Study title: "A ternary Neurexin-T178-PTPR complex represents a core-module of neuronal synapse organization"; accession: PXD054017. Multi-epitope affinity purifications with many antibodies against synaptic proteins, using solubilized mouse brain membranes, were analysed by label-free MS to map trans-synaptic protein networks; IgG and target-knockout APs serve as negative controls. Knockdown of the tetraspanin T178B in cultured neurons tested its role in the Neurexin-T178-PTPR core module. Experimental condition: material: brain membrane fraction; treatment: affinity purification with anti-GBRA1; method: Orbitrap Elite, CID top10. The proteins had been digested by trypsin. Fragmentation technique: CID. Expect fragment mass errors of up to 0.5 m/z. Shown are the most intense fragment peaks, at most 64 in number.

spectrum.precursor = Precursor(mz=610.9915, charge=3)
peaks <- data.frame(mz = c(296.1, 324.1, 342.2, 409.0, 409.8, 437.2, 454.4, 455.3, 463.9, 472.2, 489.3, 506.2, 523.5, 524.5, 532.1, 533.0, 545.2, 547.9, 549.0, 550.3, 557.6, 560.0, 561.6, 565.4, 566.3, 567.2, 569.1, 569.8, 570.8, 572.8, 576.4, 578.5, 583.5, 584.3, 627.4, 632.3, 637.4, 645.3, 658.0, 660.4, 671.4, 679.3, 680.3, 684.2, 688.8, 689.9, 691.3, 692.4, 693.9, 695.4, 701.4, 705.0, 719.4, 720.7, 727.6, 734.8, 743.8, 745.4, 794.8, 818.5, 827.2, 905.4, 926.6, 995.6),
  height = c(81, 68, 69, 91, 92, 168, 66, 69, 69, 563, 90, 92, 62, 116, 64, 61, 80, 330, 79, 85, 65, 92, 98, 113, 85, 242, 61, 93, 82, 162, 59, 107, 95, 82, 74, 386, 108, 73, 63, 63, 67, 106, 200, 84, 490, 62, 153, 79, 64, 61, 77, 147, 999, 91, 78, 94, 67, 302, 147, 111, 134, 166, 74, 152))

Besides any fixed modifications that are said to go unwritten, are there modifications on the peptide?
Affirmative: carbamidomethylation on C13.

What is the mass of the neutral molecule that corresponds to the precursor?
From (m/z − 1.00728) × 3 we get 1829.953 Da.

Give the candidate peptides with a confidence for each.
ELVISIGDVSVSC(cam)PSLR (prob. 0.99)

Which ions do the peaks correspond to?
324.1 b3-H2O, 342.2 b3, 409.8 y7++, 437.2 b4-H2O, 463.9 b9++, 472.2 y4, 547.9 b11-H2O++, 632.3 y5, 637.4 b6-H2O, 645.3 y12++, 671.4 b13-H2O++, 688.8 y13++, 719.4 y6, 745.4 y14++, 794.8 y15++, 818.5 y7, 905.4 y8, 926.6 b9